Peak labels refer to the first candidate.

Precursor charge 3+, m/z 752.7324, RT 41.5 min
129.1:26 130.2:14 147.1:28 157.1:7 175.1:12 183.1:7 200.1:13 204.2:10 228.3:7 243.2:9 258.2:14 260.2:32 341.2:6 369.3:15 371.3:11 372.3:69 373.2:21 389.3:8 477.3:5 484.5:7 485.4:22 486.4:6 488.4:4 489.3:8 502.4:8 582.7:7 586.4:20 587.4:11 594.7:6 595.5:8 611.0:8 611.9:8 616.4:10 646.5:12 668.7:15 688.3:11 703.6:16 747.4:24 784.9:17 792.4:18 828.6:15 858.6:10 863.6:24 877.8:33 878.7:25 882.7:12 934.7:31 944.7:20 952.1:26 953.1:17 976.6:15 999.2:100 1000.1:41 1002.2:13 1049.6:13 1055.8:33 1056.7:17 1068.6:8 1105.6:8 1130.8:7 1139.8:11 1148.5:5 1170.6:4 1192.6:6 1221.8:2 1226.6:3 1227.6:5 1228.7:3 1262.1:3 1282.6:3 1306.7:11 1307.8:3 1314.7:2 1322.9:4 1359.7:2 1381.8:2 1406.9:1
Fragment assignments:
mz,ion
129.1,a(1) or y(1)-H2O
147.1,y(1)
243.2,y(2)-NH3
260.2,y(2)
341.2,a(3)
369.3,b(3)
371.3,y(3)-H2O
372.3,y(3)-NH3
373.2,y(3)-NH3 isotope
389.3,y(3)
477.3,b(9)²⁺
485.4,y(4)-NH3 or b(13)³⁺
502.4,y(4)
594.7,y(10)²⁺
668.7,y(18)³⁺ or b(12)-NH3²⁺
688.3,y(6)
784.9,b(14)²⁺
828.6,b(15)²⁺
877.8,b(16)²⁺
934.7,b(17)²⁺
944.7,y(17)²⁺
999.2,b(18)²⁺
1002.2,y(18)²⁺
1055.8,b(19)²⁺
1068.6,b(10)
1170.6,y(10)-H2O
Leading candidate: RPDTTAPLTDRQTDSVLELK
Estimated probability: 99%
Molecular formula: C95H162N28O35 | Backbone bonds with an ion: 10 of 19 | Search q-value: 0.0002 | Protein: Conserved oligomeric Golgi complex subunit 3 (COG3, Q96JB2) | Protein positions: 28-47 | Organism: Homo sapiens | Order not fixed by the main ion series: R1-P2, T4-T9, R11-D14

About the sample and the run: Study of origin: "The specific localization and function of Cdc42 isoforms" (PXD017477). Organism of origin: Homo sapiens. The peptides come from proteins digested with trypsin. Instrument: Orbitrap Fusion; fragmentation: HCD. Expect fragment mass errors of up to 0.5 m/z.